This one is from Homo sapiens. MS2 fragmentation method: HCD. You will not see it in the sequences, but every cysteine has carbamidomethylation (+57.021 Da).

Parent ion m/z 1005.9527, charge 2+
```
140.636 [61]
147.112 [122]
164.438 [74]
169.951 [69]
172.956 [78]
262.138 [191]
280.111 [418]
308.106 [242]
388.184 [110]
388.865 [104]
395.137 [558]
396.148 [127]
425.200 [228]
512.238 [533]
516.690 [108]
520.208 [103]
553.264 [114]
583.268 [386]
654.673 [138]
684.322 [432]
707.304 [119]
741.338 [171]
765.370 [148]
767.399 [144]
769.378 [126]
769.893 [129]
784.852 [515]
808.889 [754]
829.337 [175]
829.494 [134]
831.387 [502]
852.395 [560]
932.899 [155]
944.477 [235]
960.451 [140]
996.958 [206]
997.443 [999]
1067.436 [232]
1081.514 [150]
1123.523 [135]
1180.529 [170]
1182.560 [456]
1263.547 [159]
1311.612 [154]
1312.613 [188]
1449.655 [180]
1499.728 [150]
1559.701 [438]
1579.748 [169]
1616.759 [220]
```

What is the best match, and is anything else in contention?
#1 CFSPAHETHLFTASYDK - 0.99

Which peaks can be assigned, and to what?
y1 at 147.112; y2 at 262.138; y3 at 425.200; y4 at 512.238; y5 at 583.268; y6 at 684.322; y7 at 831.387; y8 at 944.477; y9 at 1081.514; y10 at 1182.560; y11 at 1311.612; y14 at 1616.759; y14^2+ at 808.889; y15^2+ at 852.395; b2 at 308.106; b3 at 395.137; b7 at 829.337; b9 at 1067.436; b10 at 1180.529; b16^2+ at 932.899; b13-H2O^2+ at 741.338; b14-H2O^2+ at 784.852; a2 at 280.111; prec-H2O^2+ at 996.958; prec-NH3^2+ at 997.443; y11 isotope at 1312.613

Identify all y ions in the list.
y1, y2, y3, y4, y5, y6, y7, y8, y9, y10, y11, y14 and y15.